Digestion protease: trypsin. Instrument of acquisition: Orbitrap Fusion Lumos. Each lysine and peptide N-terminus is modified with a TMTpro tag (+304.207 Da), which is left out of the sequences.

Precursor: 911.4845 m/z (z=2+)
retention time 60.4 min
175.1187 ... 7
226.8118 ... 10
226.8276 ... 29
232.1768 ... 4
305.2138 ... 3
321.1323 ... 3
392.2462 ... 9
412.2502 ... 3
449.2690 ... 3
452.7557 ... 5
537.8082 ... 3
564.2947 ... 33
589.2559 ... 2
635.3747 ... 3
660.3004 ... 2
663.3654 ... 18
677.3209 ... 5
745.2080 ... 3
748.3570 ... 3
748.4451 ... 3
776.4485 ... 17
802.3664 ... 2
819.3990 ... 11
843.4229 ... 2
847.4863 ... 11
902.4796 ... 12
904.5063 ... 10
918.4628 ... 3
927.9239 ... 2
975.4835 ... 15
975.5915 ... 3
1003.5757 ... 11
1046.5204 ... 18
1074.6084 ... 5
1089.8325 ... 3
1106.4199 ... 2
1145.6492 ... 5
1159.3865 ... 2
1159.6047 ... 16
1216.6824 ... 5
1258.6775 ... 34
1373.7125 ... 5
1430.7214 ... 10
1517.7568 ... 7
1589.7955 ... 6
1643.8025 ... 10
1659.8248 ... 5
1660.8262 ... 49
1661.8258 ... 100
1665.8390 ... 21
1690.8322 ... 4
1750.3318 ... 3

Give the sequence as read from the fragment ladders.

Precursor record: m/z 911.4845 | charge 2+ | neutral mass 1820.954 Da.

From a start of water plus a proton (19.018), the y ions read from the C-terminal end:
y1 175.1187: +156.1009 = R
y 677.3209: +502.2022 = a gap of unknown composition
y 748.3570: +71.0361 = A
y 819.3990: +71.0420 = A
y 918.4628: +99.0638 = V
y 975.4835: +57.0207 = G
y 1046.5204: +71.0369 = A
y 1159.6047: +113.0843 = L/I
y 1258.6775: +99.0728 = V
y 1373.7125: +115.0350 = D
y 1430.7214: +57.0089 = G
The whole peptide (MH+) lies 391.24 above the last y ion, matching S with the terminal +304.21

The b series goes from the N-terminus, and its starting value is a proton (1.007):
b1 392.2462: +391.2389 = S with the terminal +304.21
b2 449.2690: +57.0228 = G
b3 564.2947: +115.0257 = D
b4 663.3654: +99.0707 = V
b5 776.4485: +113.0831 = L/I
b6 847.4863: +71.0378 = A
b7 904.5063: +57.0200 = G
b8 1003.5757: +99.0694 = V
b9 1074.6084: +71.0327 = A
b10 1145.6492: +71.0408 = A
b11 1216.6824: +71.0332 = A

Between the cleavages of b 1216.6824 and y 175.1187, by the precursor mass: 431.17 = a gap of unknown composition

These steps get as far as SGDVLAGVAAA(431.17 Da)R, leaving the gaps open. L stands for leucine or isoleucine, which have the same mass.

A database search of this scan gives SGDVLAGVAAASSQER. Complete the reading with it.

SSQE accounts for the 431.17 gap (calc. 431.165).
Calculated mass 1820.955 Da; observed 1820.954 Da.

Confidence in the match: confident, 99%
What each peak is: [(175.1187, "y1+"), (305.2138, "tag ion"), (392.2462, "b1+"), (449.2690, "b2+"), (564.2947, "b3+"), (589.2559, "y5-NH3+"), (660.3004, "y6-NH3+"), (663.3654, "b4+"), (677.3209, "y6+"), (748.3570, "y7+"), (776.4485, "b5+"), (802.3664, "y8-NH3+"), (819.3990, "y8+"), (847.4863, "b6+"), (902.4796, "precursor-H2O++"), (904.5063, "b7+"), (918.4628, "y9+"), (975.4835, "y10+"), (1003.5757, "b8+"), (1046.5204, "y11+"), (1074.6084, "b9+"), (1145.6492, "b10+"), (1159.6047, "y12+"), (1216.6824, "b11+"), (1258.6775, "y13+"), (1373.7125, "y14+"), (1430.7214, "y15+")]